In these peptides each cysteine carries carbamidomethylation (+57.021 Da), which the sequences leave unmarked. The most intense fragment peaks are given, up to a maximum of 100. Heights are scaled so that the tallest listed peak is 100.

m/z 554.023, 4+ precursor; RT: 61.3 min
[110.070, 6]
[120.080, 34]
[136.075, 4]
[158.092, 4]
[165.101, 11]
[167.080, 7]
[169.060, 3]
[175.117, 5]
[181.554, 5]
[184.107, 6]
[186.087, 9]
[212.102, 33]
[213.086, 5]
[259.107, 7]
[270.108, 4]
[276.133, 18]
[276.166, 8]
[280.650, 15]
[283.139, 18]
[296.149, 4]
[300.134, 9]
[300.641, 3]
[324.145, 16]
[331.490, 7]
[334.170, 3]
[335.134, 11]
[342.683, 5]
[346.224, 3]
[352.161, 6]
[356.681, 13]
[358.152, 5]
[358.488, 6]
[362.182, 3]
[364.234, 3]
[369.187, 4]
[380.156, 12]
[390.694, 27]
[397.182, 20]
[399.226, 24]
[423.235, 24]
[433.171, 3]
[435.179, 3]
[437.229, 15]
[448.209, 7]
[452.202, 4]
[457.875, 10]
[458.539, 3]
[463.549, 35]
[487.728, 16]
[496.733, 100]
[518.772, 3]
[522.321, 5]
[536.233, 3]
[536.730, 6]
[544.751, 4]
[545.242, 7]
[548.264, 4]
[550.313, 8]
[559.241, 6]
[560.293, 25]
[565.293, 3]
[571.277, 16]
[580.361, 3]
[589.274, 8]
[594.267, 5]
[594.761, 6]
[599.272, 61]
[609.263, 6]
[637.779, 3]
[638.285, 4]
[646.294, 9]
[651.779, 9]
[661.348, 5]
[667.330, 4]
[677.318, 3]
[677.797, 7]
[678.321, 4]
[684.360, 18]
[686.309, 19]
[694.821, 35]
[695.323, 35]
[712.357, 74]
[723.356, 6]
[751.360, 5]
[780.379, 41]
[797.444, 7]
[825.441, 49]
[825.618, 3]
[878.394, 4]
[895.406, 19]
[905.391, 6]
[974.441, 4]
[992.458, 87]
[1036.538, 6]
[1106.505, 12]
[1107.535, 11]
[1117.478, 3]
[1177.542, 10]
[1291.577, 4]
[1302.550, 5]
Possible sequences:
- FQWHIIPNANPDGYHFTR - 0.99
PTMs: none
Formula: C104H141N29O26
Explained intensity: 82%
Bonds covered: 15 of 17
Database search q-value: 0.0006
Annotated peaks:
y1 175.12
y2 276.17
y3 423.24
y4 560.29
y4 2+ 280.65
y5 723.36
y5 2+ 362.18
y6 780.38
y6 2+ 390.69
y7 895.41
y7 2+ 448.21
y8 992.46
y8 2+ 496.73
y8 3+ 331.49
y9 1106.51
y10 1177.54
y10 2+ 589.27
y11 1291.58
y11 2+ 646.29
y12 2+ 694.82
y12 3+ 463.55
y13 2+ 751.36
b2 276.13
b4 599.27
b5 712.36
b5 2+ 356.68
b6 825.44
b8 1036.54
b8 2+ 518.77
y1-NH3 158.09
y8-H2O 974.44
y8-H2O 2+ 487.73
y9-H2O 2+ 544.75
y9-NH3 2+ 545.24
y11-NH3 2+ 637.78
y12-NH3 2+ 686.31
b2-NH3 259.11
b5-NH3 695.32
a4 571.28
a5 684.36
a6 797.44
int PN-CO 184.11
int NA 186.09
int PN 212.10
int PD 213.09
int PDG 270.11
int PNA 283.14
int WH-CO 296.15
int WH 324.15
int GYH 358.15
int HII 364.23
int PNAN 397.18
int PDGY 433.17
int WHI 437.23
int QWH 452.20
int WHII 550.31
int PNANPD 609.26
Imm-H 110.07
Imm-F 120.08
Imm-Y 136.08
y11-NH3 2+ iso1 638.29

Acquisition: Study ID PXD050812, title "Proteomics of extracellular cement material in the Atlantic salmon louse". Taxonomy: Lepeophtheirus salmonis. Sample conditions: material: cement (egg string material); time: adult female; extract: SDS-PAGE gel band at 100 kDa. Digestion: trypsin. Fragmentation by HCD; spectra measured on Orbitrap Eclipse.